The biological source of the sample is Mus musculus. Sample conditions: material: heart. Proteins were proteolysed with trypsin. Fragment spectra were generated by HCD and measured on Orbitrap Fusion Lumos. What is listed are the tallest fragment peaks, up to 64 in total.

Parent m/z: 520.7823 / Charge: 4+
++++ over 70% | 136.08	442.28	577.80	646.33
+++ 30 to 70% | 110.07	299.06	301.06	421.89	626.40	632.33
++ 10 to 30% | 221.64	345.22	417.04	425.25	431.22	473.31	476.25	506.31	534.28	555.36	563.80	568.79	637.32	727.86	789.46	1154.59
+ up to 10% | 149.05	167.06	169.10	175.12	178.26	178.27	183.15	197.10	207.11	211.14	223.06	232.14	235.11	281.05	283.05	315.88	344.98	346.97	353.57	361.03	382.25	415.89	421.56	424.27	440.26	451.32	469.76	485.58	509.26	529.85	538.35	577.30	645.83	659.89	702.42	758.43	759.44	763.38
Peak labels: y1 at 175.12, y2 at 232.14, y3 at 345.22, y4 at 442.28, y4++ at 221.64, y5 at 555.36, y6 at 626.40, y7 at 789.46, b4++ at 469.76, b5++ at 534.28, b6 at 1154.59, b6++ at 577.80, b7++ at 646.33, b7+++ at 431.22, b8++ at 727.86, b8+++ at 485.58, b9++ at 763.38, b9+++ at 509.26, y4-H2O at 424.27, y4-NH3 at 425.25, b3-NH3 at 758.43, b6-H2O++ at 568.79, b7-H2O++ at 637.32, internal LP-CO at 183.15, internal YA-CO at 207.11, internal LP at 211.14, internal YA at 235.11, imm H at 110.07, imm Y at 136.08
Peptide: [TMTpro]-RQWYESHYALPLGR (99%)
Modifications: a TMTpro tag on the N-terminus
Elemental formula: C90[13C]7H143N25[15N]2O24
Calculated mass: 2079.0975 Da
Mass error: +1.3 ppm
Matched intensity: 64%
Bonds covered: 10 of 13
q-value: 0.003
Source protein: Small ribosomal subunit protein eS8 (Rps8, P62242)
Protein positions: 110-123
Taxon: Mus musculus
Residues the ladder does not order: R1-Y4